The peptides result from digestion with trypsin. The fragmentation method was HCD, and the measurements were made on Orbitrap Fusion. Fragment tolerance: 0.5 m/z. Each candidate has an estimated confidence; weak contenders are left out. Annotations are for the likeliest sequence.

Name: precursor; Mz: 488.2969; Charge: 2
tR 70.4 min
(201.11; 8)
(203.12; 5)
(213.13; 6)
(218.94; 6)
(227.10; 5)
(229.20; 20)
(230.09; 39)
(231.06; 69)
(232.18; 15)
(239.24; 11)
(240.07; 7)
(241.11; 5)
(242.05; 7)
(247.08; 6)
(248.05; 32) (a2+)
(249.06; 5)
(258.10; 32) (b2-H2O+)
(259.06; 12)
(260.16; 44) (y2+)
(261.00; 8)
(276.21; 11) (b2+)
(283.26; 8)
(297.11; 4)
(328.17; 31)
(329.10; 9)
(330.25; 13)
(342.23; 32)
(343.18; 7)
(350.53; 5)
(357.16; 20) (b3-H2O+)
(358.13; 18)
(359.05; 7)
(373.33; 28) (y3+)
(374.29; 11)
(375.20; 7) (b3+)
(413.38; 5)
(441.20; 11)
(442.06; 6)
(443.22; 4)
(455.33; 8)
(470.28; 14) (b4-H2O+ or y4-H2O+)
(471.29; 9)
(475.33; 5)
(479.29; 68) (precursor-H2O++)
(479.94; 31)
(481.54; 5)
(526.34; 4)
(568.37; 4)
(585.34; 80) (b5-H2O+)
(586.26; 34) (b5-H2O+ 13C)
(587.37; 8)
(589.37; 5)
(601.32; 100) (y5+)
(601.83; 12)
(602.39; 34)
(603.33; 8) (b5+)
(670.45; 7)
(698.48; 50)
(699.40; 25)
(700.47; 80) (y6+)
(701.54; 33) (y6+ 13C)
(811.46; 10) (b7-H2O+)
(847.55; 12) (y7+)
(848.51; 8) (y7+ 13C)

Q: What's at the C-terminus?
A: Lysine, i.e. K.

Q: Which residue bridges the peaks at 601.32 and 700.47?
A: The difference is 99.15, which corresponds to valine (V), residue mass 99.07.

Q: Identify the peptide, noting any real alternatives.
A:
  QFVLDLLK [99%]

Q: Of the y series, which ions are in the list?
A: y2, y3, y5, y6 and y7.

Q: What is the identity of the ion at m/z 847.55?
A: The signal at m/z 847.55 is annotated y7+: the last 7 residues (FVLDLLK), charge 1+.

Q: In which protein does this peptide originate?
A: Large ribosomal subunit protein uL22z (RPL17A, Q93VI3), residues 90 to 97; it is shared, with other genes numbering 3.

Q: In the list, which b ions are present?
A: b2, b3 and b5.